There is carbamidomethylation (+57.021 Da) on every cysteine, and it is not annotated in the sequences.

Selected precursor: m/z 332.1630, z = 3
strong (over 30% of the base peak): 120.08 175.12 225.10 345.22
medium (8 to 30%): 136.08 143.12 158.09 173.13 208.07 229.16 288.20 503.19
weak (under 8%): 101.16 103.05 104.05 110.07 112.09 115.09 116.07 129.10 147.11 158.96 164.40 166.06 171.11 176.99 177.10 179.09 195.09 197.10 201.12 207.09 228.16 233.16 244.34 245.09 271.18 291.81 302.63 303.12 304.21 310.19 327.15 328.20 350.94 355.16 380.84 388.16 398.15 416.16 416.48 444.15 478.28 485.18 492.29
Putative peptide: SHYDFGLR
P(correct): 99%
PTMs: none
Mass error: +0.3 ppm
Share of listed intensity explained: 76%
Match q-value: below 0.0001
Protein's organism: Homo sapiens
Peak annotations: y1 (175.12), y2 (288.20), y3 (345.22), y4 (492.29), b2 (225.10), b3 (388.16), b4 (503.19), y1-NH3 (158.09), y2-NH3 (271.18), y3-NH3 (328.20), b2-H2O (207.09), b4-H2O (485.18), a2 (197.10), int GL-CO (143.12), int GL (171.11), int HYD (416.16), Imm-H (110.07), Imm-R-NH3 (112.09), Imm-F (120.08), Imm-Y (136.08)

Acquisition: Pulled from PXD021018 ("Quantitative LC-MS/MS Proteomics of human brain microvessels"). Species of origin: Homo sapiens. The sample: material: brain microvessels; extract: tryptic peptides (FASP). Enzyme: trypsin. Fragmentation: HCD; instrument: Q Exactive HF.